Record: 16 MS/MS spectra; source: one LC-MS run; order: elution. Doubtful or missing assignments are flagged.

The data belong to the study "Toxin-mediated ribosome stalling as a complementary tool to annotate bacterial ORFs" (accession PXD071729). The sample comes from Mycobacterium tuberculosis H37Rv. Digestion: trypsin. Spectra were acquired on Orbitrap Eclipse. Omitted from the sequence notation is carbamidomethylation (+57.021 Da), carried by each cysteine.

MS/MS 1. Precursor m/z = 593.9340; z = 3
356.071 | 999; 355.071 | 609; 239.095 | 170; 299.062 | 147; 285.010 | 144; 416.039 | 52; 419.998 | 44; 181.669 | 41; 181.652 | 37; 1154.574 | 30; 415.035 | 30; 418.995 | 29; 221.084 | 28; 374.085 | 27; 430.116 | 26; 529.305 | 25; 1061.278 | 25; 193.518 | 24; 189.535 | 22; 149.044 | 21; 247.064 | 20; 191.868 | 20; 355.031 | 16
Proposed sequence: no reliable match

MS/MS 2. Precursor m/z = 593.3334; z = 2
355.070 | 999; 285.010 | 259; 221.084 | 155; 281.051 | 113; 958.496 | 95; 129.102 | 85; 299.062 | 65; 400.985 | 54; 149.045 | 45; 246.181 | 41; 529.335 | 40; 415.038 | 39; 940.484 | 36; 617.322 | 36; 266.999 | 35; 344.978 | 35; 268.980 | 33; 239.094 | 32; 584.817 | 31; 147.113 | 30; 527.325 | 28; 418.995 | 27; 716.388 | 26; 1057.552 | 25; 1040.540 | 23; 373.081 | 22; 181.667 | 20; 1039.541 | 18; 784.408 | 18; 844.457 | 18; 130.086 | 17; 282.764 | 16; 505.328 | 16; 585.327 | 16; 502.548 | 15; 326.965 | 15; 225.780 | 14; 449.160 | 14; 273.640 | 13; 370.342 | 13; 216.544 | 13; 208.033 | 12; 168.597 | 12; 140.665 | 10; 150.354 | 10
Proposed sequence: KVNQVNQEVK
Conf.: high, 90%
Matched peaks: 147.113 y1 +K, 246.181 y2 +V, 617.322 y5 +NQE, 716.388 y6 +V, 844.457 y7 +Q, 958.496 y8 +N, 1057.552 y9 +V, 940.484 b8, 1039.541 b9 +V, 129.102 y1-H2O, 130.086 y1-NH3, 1040.540 y9-NH3, 584.817 p-NH3++

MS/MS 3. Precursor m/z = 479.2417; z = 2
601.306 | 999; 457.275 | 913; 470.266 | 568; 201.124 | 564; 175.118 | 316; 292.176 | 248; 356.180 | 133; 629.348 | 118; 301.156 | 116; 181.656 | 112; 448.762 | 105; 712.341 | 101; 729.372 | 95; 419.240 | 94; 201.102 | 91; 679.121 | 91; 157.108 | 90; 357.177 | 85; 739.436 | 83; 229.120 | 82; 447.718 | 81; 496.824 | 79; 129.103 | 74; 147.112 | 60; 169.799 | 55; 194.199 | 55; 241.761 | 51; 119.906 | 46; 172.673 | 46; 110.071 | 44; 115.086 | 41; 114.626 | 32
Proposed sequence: DLQPQNSR
Conf.: very low, 30%
Close rivals: something unlisted, moderate, 70%
Matched peaks: 175.118 y1 +R, 601.306 y5, 301.156 y5++, 729.372 y6 +Q, 229.120 b2 +DL, 357.177 b3 +Q, 157.108 y1-H2O, 712.341 y6-NH3, 356.180 y6-H2O++, 201.124 a2

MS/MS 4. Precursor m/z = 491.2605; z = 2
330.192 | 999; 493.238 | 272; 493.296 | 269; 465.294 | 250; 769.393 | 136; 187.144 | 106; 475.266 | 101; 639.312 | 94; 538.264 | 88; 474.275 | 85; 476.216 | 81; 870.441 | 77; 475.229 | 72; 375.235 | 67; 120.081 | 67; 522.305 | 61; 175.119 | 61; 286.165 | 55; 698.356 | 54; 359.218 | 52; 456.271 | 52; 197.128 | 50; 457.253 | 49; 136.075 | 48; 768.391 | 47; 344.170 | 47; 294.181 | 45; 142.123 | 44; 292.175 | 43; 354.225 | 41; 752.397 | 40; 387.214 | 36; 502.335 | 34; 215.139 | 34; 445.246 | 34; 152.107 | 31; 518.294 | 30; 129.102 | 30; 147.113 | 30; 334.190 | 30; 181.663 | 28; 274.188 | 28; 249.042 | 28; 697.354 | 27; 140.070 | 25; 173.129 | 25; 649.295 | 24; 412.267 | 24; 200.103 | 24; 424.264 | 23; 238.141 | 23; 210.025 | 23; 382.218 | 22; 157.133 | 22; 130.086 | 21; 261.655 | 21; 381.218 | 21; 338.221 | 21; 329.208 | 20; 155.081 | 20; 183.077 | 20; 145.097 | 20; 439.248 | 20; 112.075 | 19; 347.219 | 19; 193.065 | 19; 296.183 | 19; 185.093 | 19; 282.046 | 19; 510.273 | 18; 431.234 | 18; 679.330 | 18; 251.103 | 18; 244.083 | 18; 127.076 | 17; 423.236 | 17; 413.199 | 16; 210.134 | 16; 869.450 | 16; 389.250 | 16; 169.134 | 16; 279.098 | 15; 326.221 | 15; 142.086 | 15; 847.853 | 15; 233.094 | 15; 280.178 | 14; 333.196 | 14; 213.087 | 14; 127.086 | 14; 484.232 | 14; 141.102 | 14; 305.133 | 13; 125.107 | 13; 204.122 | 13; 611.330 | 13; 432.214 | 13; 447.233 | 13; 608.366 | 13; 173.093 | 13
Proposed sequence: not identified

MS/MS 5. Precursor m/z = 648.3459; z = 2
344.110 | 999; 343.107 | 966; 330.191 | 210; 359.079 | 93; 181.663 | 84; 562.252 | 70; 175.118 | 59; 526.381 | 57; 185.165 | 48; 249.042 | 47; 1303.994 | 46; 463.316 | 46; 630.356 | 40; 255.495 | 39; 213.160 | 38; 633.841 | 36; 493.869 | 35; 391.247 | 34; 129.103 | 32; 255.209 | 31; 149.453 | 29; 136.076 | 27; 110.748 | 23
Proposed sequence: unassigned

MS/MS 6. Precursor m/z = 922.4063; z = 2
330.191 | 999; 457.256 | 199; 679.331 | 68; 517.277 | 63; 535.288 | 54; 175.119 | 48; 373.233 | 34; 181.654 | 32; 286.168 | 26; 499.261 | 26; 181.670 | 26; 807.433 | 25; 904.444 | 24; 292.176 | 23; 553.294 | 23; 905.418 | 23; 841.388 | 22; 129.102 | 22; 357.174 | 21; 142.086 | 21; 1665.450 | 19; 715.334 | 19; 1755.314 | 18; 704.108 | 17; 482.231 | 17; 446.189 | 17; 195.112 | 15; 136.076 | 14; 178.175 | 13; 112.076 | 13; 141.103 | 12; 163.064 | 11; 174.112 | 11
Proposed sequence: unknown

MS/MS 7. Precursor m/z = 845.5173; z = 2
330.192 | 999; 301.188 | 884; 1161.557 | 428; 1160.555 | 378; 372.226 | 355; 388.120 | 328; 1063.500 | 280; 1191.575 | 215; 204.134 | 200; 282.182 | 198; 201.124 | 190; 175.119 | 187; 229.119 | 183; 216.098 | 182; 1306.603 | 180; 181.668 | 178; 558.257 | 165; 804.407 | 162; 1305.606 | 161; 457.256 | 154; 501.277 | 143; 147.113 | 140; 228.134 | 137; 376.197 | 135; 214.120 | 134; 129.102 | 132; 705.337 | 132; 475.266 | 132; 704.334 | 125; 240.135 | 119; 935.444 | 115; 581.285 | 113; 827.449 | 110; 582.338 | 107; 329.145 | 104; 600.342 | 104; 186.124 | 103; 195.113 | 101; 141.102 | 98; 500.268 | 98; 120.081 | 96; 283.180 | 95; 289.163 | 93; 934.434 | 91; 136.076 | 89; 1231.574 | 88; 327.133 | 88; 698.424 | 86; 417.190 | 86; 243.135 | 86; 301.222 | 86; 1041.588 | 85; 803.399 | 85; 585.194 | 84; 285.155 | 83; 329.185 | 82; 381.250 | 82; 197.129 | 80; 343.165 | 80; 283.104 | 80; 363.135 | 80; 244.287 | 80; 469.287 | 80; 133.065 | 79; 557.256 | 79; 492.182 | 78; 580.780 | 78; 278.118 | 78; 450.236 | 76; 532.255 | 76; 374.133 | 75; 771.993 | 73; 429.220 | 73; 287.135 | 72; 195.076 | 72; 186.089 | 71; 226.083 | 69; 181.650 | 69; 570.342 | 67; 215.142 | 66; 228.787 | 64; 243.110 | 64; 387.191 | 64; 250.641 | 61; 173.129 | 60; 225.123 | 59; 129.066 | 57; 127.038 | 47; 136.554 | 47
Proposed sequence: unassigned

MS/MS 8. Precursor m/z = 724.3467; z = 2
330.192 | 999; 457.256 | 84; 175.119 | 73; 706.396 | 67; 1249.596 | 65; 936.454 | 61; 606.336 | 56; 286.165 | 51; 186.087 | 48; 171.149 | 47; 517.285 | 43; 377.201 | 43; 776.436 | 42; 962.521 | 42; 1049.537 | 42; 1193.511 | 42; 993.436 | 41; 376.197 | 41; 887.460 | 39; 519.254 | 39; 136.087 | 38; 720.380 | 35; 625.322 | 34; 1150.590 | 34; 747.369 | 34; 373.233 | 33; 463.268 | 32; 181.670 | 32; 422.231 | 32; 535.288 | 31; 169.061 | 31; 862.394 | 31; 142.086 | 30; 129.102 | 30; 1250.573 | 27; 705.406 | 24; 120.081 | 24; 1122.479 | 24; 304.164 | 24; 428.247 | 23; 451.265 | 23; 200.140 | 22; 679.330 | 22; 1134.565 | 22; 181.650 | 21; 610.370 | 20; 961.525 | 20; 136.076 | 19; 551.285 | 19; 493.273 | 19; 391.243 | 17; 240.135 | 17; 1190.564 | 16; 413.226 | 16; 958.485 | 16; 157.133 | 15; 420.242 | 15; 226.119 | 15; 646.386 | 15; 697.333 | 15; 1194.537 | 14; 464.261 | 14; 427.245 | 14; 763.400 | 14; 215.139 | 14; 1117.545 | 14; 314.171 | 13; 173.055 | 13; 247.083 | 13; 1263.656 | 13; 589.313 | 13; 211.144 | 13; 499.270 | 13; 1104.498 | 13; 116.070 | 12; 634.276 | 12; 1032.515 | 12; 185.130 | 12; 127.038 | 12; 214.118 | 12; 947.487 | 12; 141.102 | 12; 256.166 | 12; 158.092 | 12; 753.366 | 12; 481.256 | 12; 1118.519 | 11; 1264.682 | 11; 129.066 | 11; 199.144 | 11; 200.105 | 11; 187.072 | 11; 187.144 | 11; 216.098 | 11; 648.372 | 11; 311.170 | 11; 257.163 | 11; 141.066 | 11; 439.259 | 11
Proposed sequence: no peptide assigned
Several fragments fit a peptide of similar m/z: VVDGDGQAVGGAFVR, charge 2, m/z 723.87; its peaks: 175.119 y1, 199.144 b2, 314.171 b3, 606.336 y6, 705.406 y7, 776.436 y8, 961.525 y10

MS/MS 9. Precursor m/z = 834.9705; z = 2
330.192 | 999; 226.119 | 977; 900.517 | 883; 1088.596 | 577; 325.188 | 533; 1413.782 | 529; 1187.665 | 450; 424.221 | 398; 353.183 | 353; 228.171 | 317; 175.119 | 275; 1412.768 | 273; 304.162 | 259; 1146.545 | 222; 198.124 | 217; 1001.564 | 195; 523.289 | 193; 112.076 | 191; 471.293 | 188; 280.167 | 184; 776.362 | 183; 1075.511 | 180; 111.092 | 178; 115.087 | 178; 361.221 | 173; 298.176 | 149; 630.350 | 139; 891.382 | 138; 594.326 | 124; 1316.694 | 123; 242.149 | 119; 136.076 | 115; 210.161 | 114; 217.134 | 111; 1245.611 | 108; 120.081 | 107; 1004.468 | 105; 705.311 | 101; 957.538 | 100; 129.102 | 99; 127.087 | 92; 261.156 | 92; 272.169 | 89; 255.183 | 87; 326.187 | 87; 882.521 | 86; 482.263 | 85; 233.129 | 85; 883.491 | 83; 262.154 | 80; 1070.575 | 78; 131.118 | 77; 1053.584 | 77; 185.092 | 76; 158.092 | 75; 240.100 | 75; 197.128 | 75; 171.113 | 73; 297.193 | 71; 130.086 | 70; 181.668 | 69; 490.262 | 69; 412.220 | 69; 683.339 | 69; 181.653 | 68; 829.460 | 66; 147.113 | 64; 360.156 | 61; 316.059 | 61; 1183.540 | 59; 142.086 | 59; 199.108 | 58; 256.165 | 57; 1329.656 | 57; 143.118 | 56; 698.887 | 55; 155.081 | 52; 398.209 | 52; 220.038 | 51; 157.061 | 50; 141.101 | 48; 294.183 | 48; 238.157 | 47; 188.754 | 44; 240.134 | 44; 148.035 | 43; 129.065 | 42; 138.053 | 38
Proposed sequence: not identified

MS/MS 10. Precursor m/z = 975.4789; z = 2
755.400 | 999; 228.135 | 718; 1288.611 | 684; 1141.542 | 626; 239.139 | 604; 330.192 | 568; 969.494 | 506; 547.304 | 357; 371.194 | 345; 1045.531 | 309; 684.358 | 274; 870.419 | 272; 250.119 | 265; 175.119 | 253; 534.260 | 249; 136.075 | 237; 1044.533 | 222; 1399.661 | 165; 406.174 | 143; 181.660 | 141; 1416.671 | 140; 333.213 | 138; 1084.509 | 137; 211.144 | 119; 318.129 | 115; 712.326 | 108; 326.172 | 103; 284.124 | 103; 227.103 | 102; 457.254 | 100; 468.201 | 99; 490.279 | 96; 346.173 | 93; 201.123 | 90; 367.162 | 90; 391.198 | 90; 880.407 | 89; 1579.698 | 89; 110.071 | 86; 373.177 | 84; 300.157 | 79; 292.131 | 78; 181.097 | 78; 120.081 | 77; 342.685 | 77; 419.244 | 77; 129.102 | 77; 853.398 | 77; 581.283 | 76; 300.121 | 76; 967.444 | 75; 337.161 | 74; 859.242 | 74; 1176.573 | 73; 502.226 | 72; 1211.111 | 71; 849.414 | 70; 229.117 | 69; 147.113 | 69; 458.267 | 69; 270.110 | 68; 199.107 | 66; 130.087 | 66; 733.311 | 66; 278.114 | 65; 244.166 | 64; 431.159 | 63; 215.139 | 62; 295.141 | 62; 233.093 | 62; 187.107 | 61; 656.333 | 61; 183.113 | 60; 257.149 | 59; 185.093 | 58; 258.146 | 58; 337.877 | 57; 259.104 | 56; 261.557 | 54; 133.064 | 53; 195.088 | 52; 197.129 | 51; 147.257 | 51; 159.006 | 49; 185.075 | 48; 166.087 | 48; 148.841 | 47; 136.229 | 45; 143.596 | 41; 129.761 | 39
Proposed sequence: no reliable match

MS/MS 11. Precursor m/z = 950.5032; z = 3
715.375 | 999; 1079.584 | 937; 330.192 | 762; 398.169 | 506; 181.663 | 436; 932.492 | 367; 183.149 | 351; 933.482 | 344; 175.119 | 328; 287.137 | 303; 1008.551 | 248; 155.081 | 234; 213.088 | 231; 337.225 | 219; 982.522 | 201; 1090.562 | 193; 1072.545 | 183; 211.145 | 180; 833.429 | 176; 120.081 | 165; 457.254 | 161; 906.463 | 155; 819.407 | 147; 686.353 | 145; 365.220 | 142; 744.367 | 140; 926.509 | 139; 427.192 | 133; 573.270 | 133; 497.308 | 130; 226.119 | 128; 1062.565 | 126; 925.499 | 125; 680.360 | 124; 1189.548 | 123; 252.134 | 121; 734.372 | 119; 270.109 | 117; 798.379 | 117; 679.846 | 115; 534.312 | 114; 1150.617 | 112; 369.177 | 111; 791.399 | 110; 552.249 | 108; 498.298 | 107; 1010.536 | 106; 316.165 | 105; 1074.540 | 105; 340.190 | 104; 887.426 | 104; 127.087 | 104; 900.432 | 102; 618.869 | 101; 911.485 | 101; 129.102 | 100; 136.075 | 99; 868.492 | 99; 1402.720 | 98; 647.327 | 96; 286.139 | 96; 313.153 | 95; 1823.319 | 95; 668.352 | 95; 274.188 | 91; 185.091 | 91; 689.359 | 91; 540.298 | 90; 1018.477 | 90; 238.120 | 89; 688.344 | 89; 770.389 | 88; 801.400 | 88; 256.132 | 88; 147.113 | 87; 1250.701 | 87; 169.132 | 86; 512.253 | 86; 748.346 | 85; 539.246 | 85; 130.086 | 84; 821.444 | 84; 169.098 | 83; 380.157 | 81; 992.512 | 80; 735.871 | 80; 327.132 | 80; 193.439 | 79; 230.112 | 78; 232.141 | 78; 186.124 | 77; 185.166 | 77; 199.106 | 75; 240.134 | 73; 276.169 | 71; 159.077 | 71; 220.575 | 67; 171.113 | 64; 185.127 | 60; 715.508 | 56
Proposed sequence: LPASGM[Oxidation]LFVGTPDGQIVAPGPLPSNQAAK
Conf.: high, 90%
Matched peaks: 147.113 y1 +K, 715.375 y7, 925.499 y9 +PL, 982.522 y10 +G, 1079.584 y11 +P, 540.298 y11++, 1150.617 y12 +A, 211.145 b2 +LP, 573.270 b6, 686.353 b7 +L, 833.429 b8 +F, 932.492 b9 +V, 1090.562 b11 +GT, 129.102 y1-H2O, 130.086 y1-NH3, 1062.565 y11-NH3, 668.352 b7-H2O, 868.492 b9-CH4SO, 1072.545 b11-H2O, 183.149 a2, 226.119 int APG, 238.120 int PAS-H2O, 252.134 int PGP, 256.132 int PAS, 270.109 int PDG, 313.153 int PASG, 365.220 int PGPL, 398.169 int PDGQ, 427.192 int PSNQ, 120.081 imm. F, 926.509 y9 isotope

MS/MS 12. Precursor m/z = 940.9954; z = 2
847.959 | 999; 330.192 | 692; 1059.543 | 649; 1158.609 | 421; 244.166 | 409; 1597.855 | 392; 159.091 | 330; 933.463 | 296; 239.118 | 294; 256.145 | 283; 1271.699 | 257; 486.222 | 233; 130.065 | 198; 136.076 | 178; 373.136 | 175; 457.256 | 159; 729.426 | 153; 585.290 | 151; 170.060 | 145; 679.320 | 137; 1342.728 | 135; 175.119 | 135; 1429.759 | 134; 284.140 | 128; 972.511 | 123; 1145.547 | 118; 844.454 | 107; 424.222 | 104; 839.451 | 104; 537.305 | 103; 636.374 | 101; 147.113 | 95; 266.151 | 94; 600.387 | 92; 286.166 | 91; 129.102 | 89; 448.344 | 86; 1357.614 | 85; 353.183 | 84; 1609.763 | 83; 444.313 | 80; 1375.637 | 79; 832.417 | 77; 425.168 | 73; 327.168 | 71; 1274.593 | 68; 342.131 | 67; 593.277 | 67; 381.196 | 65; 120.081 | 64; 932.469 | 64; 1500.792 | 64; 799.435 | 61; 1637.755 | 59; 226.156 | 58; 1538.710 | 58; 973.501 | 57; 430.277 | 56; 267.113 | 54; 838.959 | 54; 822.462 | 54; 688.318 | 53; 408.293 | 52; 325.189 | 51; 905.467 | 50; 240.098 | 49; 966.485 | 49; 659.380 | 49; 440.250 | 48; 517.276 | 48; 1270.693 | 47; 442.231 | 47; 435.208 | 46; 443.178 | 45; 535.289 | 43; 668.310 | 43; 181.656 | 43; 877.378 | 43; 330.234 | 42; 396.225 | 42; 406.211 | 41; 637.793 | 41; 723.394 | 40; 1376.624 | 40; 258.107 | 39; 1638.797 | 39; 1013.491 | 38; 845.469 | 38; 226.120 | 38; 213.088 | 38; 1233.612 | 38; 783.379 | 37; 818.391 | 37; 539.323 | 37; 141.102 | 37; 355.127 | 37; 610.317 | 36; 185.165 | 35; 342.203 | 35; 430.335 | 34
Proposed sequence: WPPASALVSQDEAVAALR
Conf.: very high, 99%
Matched peaks: 175.119 y1 +R, 430.277 y4 +AAL, 600.387 y6 +AV, 729.426 y7 +E, 844.454 y8 +D, 972.511 y9 +Q, 1059.543 y10 +S, 1158.609 y11 +V, 1271.699 y12 +L, 1342.728 y13 +A, 1429.759 y14 +S, 1500.792 y15 +A, 1597.855 y16 +P, 799.435 y16++, 847.959 y17++ +P, 284.140 b2 +WP, 381.196 b3 +P, 822.462 b8, 838.959 y17-H2O++, 839.451 y17-NH3++, 256.145 a2, 266.151 int PPA, 327.168 int PASA, 353.183 int PPAS, 355.127 int QDE-H2O, 373.136 int QDE, 424.222 int PPASA, 440.250 int PASAL, 537.305 int PPASAL, 539.323 int PASALV, 159.091 imm. W

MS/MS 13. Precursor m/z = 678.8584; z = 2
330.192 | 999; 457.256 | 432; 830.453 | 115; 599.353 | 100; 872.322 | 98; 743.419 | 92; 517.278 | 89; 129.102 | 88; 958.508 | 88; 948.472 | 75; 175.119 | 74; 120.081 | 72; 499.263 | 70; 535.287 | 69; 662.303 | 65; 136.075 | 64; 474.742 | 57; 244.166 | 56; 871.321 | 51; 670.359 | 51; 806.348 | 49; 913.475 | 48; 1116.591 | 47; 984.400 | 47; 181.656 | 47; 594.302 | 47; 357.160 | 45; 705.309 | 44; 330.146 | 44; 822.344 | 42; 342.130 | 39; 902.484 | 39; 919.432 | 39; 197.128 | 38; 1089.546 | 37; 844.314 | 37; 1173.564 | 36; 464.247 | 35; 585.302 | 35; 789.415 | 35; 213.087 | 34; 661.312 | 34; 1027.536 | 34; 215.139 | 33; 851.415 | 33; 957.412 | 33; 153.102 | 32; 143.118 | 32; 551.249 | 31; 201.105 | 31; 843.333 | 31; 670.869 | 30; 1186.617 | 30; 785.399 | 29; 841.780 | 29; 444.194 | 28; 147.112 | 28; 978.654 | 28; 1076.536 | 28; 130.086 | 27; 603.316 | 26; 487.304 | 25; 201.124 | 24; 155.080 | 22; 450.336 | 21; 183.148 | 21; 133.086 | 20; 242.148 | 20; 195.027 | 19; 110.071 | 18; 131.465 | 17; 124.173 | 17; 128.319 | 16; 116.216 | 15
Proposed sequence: GLPMQSPWTALR
Conf.: moderate, 80%
Close rivals: something unlisted, very low, 20%
Matched peaks: 175.119 y1 +R, 743.419 y6, 830.453 y7 +S, 958.508 y8 +Q, 1089.546 y9 +M, 1186.617 y10 +P, 153.102 b2-H2O, 143.118 a2

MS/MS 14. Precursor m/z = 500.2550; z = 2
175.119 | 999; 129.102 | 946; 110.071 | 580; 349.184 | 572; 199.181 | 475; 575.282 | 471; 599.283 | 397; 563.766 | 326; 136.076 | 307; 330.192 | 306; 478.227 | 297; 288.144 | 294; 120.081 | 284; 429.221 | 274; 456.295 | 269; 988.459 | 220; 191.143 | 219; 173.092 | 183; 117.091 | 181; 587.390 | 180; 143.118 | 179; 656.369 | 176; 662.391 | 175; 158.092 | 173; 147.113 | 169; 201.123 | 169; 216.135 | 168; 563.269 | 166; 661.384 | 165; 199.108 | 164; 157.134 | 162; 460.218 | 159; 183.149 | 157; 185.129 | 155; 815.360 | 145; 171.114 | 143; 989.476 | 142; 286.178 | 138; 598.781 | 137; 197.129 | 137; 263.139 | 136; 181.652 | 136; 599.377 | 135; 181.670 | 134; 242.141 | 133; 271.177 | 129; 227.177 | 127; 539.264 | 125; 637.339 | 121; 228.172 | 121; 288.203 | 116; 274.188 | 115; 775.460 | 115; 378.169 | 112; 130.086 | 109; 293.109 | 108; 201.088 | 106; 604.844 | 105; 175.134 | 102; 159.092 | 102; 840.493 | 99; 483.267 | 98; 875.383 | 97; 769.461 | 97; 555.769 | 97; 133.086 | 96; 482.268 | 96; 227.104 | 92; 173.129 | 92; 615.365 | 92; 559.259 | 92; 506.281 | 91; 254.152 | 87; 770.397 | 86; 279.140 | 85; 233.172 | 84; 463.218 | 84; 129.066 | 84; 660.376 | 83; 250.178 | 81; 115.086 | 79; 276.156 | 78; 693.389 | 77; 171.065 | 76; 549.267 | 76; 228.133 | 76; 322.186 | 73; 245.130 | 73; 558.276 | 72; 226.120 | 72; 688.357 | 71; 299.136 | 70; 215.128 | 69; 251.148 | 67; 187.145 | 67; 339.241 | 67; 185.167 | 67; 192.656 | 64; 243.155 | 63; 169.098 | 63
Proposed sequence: no peptide assigned

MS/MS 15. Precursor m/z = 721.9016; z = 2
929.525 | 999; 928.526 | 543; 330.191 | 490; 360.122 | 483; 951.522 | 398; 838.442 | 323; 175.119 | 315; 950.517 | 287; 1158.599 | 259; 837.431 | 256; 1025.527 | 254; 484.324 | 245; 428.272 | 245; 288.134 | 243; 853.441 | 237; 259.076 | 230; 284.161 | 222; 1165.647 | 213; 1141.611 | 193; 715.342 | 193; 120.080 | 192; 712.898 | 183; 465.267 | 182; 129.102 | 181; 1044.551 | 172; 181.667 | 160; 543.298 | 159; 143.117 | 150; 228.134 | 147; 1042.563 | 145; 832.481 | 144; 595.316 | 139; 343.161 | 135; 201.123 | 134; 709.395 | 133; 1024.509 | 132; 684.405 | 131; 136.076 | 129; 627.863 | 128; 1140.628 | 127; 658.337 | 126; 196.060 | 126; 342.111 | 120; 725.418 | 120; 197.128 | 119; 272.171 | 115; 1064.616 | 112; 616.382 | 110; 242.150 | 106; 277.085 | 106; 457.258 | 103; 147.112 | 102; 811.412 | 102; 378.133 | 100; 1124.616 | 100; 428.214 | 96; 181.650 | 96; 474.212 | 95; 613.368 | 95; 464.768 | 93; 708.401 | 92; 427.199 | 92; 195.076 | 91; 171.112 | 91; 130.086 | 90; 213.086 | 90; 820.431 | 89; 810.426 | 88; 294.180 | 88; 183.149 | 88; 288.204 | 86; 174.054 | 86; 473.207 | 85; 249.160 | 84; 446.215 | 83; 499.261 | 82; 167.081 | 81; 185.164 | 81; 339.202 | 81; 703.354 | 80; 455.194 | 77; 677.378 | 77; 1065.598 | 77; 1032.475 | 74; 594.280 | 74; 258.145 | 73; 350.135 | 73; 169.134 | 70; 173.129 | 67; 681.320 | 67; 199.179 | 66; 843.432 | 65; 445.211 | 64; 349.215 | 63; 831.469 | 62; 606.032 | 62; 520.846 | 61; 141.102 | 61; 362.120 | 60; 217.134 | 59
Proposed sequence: STIVTLLGDDRPR
Conf.: very high, 99%
Matched peaks: 175.119 y1 +R, 272.171 y2 +P, 428.272 y3 +R, 543.298 y4 +D, 715.342 y6 +GD, 1042.563 y9 +TLL, 627.863 y11++ +IV, 810.426 y7-H2O, 1025.527 y9-NH3, 284.161 b3-H2O, 712.898 p-H2O++
Likely co-fragmented peptide: GLINDPFAEPLVR, charge 2, m/z 720.90; its peaks: 171.112 b2, 484.324 y4, 613.368 y5, 684.405 y6, 831.469 y7, 928.526 y8

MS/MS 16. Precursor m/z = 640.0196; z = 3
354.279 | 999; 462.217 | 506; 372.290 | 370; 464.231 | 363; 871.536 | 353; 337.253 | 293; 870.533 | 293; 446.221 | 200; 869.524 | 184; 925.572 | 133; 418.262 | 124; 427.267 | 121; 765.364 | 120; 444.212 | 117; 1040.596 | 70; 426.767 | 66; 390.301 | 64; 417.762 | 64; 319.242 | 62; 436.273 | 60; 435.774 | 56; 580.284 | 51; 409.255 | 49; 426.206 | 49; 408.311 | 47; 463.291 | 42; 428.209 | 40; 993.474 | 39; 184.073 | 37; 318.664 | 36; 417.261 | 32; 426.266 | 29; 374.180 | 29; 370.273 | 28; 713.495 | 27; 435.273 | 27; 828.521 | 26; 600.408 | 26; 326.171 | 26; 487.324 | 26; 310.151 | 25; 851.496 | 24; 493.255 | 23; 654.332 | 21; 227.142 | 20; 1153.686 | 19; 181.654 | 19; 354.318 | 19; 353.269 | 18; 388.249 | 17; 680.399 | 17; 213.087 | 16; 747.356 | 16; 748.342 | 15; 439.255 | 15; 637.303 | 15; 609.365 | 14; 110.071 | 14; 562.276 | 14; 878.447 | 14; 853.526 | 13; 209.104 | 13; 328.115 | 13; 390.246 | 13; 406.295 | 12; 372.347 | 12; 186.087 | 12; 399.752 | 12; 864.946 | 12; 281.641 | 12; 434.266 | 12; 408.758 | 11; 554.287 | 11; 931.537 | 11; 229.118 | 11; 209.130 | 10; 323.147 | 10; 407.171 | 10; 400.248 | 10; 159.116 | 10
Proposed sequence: HANLGSGQIDPDLLVAAVK
Conf.: high, 90%
Matched peaks: 159.116 y3++ +AVK, 487.324 y5 +VA, 600.408 y6 +L, 713.495 y7 +L, 828.521 y8 +D, 925.572 y9 +P, 463.291 y9++, 1040.596 y10 +D, 1153.686 y11 +I, 209.104 b2 +HA, 323.147 b3 +N, 493.255 b5 +LG, 580.284 b6 +S, 637.303 b7 +G, 765.364 b8 +Q, 878.447 b9 +I, 993.474 b10 +D, 562.276 b6-H2O, 281.641 b6-H2O++, 310.151 b7-H2O++, 747.356 b8-H2O, 748.342 b8-NH3, 374.180 b8-H2O++, 110.071 imm. H